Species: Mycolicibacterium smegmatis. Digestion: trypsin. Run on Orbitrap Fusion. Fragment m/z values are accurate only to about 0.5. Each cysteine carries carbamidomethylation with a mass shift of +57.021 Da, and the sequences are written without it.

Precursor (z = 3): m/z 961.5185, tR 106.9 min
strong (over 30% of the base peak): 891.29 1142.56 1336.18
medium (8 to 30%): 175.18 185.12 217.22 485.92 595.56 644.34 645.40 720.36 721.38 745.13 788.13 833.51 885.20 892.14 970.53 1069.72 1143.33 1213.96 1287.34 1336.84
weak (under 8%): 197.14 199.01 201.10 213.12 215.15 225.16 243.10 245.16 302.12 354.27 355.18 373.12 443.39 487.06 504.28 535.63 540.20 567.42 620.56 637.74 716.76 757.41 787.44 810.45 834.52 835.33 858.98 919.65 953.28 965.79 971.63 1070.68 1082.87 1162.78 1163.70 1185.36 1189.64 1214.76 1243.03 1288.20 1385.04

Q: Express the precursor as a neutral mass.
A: Mass (neutral) 2881.534 Da, computed as (m/z − 1.00728) × 3.

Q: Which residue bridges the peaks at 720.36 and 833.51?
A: Gap 113.15: leucine or isoleucine (L/I), residue mass 113.08.

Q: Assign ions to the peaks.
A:
175.18 → y1+
504.28 → y4+
720.36 → y6+
833.51 → y7+
970.53 → y8+
485.92 → y8++
620.56 → y11++
1185.36 → y21++
1213.96 → y22++
1287.34 → y23++
1336.18 → y24++
891.29 → y24+++
213.12 → b2+
567.42 → b6-H2O+
185.12 → a2+
745.13 → b21-H2O+++ or b21-NH3+++
885.20 → y24-H2O+++ or y24-NH3+++
1069.72 → y9+ or b10-NH3+
721.38 → y6+ isotope
971.63 → y8+ isotope

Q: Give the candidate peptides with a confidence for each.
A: LVPFGAFVRVEEGIEGLVHISELSER
Estimated probability: 0.99
Runners-up: none in contention

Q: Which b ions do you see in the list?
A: b2.

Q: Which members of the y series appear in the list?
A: y1, y4, y6, y7, y8, y11, y21, y22, y23 and y24.

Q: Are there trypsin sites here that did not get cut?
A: 1 left uncut: after R9.